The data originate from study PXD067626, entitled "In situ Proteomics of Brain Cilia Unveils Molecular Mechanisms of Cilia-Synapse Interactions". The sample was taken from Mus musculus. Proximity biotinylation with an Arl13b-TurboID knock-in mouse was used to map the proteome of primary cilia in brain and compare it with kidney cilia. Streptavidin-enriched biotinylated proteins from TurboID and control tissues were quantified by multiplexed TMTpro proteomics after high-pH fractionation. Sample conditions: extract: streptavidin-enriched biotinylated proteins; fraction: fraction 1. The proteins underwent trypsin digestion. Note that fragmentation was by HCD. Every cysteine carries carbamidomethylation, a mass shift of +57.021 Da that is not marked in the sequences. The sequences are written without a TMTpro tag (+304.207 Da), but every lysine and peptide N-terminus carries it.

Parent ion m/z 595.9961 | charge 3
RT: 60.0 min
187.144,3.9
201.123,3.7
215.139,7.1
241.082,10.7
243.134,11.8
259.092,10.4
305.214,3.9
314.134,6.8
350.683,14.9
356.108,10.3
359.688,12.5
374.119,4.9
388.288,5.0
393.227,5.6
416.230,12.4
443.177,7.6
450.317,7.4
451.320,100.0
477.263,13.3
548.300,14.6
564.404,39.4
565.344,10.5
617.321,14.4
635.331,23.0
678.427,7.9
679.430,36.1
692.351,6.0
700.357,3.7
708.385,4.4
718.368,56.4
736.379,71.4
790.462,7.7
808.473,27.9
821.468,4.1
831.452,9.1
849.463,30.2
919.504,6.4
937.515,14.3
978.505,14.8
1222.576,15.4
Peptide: GDASTLEEDLK
Estimated confidence: 99%
Calculated mass: 1784.9653 Da; Precursor mass error: +0.7 ppm; Intensity explained: 84%; Bond coverage: 9 of 10; Protein: Triacylglycerol hydrolase DDHD2 (Ddhd2, Q80Y98); Protein's organism: Mus musculus; Residues the ladder does not order: G1-D2
Marked peaks: 187.144 int TL-CO, 215.139 int TL, 241.082 int EE-H2O, 243.134 int LE, 259.092 int EE, 305.214 whole tag, 356.108 int EED-H2O, 374.119 int EED, 451.320 y1, 477.263 b2, 548.300 b3, 564.404 y2, 617.321 b4-H2O, 635.331 b4, 679.430 y3, 708.385 a5, 718.368 b5-H2O, 736.379 b5, 790.462 y4-H2O, 808.473 y4, 821.468 a6, 831.452 b6-H2O, 849.463 b6, 919.504 y5-H2O, 937.515 y5, 978.505 b7, 1222.576 b9